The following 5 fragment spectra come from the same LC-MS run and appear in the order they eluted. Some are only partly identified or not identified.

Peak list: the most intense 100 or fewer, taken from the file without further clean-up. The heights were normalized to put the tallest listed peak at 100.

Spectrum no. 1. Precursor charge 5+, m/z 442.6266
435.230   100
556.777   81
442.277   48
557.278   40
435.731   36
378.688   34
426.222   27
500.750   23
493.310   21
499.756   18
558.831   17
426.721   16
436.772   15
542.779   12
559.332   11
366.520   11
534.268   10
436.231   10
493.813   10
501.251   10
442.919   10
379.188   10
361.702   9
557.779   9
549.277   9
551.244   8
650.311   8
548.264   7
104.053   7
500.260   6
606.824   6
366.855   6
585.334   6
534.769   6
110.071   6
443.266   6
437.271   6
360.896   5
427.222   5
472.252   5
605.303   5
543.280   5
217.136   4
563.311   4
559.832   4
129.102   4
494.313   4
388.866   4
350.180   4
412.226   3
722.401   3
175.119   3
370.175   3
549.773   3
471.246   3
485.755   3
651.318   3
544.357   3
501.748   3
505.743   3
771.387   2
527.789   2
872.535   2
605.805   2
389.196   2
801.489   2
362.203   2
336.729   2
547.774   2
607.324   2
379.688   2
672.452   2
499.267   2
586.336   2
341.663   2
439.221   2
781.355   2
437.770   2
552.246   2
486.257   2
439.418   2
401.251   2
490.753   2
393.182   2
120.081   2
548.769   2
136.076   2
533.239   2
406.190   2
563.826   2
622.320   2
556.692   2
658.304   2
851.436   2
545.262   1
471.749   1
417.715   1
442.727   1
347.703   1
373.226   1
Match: RVSELHEFNPMLGHRGC(+71.04)R (prob. 0.40)
Precursor neutral mass: 2208.097 Da
Assigned peaks:
104.05,immonium M
110.07,immonium H
120.08,b2-17^2
175.12,y1
341.66,y5-17^2
350.18,y5^2
361.70,b6^2
362.20,b6^2 13C
366.52,y9^3
366.86,y9^3 13C
370.18,y6-17^2
378.69,y6^2
379.19,y6^2 13C
379.69,y6^2 13C2
406.19,y3
426.22,b7^2
426.72,b7^2 13C
427.22,b7^2 13C2
435.23,y7^2
435.73,y7^2 13C
436.23,y7^2 13C2
439.22,precursor-17^5
439.42,precursor-17^5 13C
472.25,b4
490.75,b8-18^2
499.76,b8^2
500.26,b8^2 13C
500.75,y8^2
501.25,y8^2 13C
501.75,y8^2 13C2
545.26,y4-17
547.77,b9-18^2
548.26,b9-17^2
548.77,b9-17^2 13C
549.28,y9^2
549.77,y9^2 13C
556.78,b9^2
557.28,b9^2 13C
557.78,b9^2 13C2
585.33,b5
586.34,b5 13C
605.30,b10^2
605.81,b10^2 13C
722.40,b6
851.44,b7

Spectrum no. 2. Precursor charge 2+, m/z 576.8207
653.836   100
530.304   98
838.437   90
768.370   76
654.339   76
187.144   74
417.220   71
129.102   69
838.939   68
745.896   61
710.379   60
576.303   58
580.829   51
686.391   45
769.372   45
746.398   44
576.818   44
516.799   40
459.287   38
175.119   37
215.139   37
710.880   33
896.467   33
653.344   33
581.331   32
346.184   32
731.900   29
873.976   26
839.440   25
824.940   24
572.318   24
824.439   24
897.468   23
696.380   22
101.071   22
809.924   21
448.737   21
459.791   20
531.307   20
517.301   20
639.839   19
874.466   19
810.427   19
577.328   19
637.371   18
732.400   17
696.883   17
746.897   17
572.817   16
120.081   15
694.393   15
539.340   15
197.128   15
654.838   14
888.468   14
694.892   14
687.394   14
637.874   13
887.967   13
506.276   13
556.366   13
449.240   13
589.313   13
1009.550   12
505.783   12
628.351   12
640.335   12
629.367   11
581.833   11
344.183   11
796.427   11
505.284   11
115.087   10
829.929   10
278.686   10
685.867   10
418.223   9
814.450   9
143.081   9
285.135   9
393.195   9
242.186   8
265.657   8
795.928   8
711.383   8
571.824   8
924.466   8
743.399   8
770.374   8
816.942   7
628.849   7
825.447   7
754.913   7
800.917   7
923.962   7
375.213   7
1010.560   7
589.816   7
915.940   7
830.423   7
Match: AALKDFISMR with an M+1 precursor (prob. 0.99)
Elemental formula: C51H86N14O14S
Calculated mass: 1150.6169 Da
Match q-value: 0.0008
Precursor neutral mass: 1151.627 Da (M+1 peak)
Assigned peaks:
115.09,a2
120.08,immonium F
143.08,b2
175.12,y1
393.20,y3
448.74,y7^2
449.24,y7^2 13C
505.28,y8^2
505.78,y8^2 13C
506.28,y4
628.35,b6-18
653.34,y5
768.37,y6
769.37,y6 13C
770.37,y6 13C2
896.47,y7
897.47,y7 13C
1009.55,y8
1010.56,y8 13C

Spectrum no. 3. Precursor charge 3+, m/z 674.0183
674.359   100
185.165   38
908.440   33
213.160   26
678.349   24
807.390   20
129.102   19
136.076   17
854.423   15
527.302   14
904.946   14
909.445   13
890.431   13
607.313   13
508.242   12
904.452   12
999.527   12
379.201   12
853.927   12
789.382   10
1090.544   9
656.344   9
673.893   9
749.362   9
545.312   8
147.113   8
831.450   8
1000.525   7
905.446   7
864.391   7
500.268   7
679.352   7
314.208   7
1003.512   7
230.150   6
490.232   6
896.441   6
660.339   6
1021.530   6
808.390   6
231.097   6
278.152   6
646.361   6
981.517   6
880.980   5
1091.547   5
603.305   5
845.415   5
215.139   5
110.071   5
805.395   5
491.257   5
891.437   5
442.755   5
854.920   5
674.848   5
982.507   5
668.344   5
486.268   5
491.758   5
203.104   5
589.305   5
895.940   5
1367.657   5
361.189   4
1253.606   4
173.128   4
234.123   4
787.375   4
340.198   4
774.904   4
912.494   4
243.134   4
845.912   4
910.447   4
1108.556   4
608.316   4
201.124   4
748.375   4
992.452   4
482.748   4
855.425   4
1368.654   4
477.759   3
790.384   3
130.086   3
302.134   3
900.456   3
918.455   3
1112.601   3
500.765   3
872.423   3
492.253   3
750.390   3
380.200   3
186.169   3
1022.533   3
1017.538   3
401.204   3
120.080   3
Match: unidentified
Precursor neutral mass: 2019.033 Da

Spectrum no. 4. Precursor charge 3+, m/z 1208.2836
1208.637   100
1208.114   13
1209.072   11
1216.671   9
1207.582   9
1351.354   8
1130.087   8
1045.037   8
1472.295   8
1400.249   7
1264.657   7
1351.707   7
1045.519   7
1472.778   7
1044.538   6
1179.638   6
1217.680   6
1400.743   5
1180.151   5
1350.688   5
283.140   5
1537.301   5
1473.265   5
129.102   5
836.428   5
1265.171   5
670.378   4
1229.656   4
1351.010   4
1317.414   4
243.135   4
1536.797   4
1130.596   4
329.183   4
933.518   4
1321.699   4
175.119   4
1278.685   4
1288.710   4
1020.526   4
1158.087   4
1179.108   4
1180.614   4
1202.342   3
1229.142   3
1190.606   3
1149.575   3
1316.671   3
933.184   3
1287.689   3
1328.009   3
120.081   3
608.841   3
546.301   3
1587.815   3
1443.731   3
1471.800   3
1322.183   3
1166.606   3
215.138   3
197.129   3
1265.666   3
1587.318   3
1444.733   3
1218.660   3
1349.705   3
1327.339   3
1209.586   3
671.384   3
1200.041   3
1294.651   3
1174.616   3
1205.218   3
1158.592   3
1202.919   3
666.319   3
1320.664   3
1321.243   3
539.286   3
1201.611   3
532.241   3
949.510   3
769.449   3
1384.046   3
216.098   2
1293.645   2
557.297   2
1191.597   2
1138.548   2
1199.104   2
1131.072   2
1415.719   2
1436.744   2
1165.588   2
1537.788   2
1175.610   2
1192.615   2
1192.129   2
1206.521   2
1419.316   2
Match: FTEATEGSGTIAVVGLPFLHEDALYNTAAVVQSGR with an M+2 precursor (prob. 0.90)
Elemental formula: C161H250N42O53
Calculated mass: 3619.8158 Da
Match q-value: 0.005
Precursor neutral mass: 3621.829 Da (M+2 peak)
Assigned peaks:
120.08,immonium F
175.12,y1
532.24,b5-18
546.30,y5
1044.54,y19^2
1045.04,y19^2 13C
1158.59,y34^3
1165.59,y11
1179.11,y22^2
1201.61,precursor-18^3
1278.69,y12
1349.71,y13
1471.80,y29^2
1472.30,y29^2 13C

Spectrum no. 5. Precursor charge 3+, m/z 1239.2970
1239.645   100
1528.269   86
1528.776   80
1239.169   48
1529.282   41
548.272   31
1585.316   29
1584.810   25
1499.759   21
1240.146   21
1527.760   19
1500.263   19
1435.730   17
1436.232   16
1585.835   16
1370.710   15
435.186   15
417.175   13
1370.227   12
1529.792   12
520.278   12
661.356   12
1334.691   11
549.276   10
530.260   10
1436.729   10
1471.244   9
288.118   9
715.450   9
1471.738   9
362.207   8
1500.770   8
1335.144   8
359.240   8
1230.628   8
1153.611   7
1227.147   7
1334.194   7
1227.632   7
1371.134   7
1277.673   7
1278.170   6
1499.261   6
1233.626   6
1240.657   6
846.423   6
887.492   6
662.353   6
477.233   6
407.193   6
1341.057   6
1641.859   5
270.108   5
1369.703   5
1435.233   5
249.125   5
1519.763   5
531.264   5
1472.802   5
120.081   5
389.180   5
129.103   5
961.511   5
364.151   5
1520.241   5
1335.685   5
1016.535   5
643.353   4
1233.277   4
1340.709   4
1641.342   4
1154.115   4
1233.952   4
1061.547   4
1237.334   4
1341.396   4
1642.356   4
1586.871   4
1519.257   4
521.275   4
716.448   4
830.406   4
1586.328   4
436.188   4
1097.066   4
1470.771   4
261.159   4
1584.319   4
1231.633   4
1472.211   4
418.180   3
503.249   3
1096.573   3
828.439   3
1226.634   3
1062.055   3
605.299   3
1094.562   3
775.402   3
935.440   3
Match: ADTFLIGGAMANTFLAAEGYDLGASKIEGDKLDLAR with an M+1 precursor (prob. 0.98)
Elemental formula: C164H260N42O54S
Calculated mass: 3713.8611 Da
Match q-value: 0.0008
Precursor neutral mass: 3714.869 Da (M+1 peak)
Assigned peaks:
120.08,immonium F
270.11,b3-18
288.12,b3
359.24,y3
362.21,int. TFL
364.15,int. DTF
407.19,a4
417.18,b4-18
418.18,b4-18 13C
435.19,b4
436.19,b4 13C
477.23,int. DTFL
520.28,a5
530.26,b5-18
531.26,b5-18 13C
548.27,b5
549.28,b5 13C
643.35,b6-18
661.36,b6
715.45,y6
716.45,y6 13C
775.40,b8
828.44,b9-18
846.42,b9
887.49,y8
1016.54,y9
1096.57,y21^2
1097.07,y21^2 13C
1226.63,y23^2
1233.28,precursor-17^3
1334.19,y25^2
1334.69,y25^2 13C
1369.70,y26^2
1435.23,y27^2
1435.73,y27^2 13C
1436.23,y27^2 13C2
1436.73,y27^2 13C3
1470.77,y28^2
1472.80,y14
1499.26,y29^2
1499.76,y29^2 13C
1500.26,y29^2 13C2
1500.77,y29^2 13C3
1519.26,y30-17^2
1519.76,y30-17^2 13C
1527.76,y30^2
1528.27,y30^2 13C
1528.78,y30^2 13C2
1529.28,y30^2 13C3
1584.32,y31^2
1584.81,y31^2 13C
1585.32,y31^2 13C2

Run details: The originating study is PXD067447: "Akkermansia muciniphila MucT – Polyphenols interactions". The biological material was derived from Akkermansia muciniphila ATCC BAA-835. Conditions of this sample: strain: MucT (ATCC BAA-835); material: cells; medium: basal medium; treatment: vehicle control; time: 12 h. Digestion was done with trypsin. Precursors were fragmented using HCD; instrument: Orbitrap Exploris 480.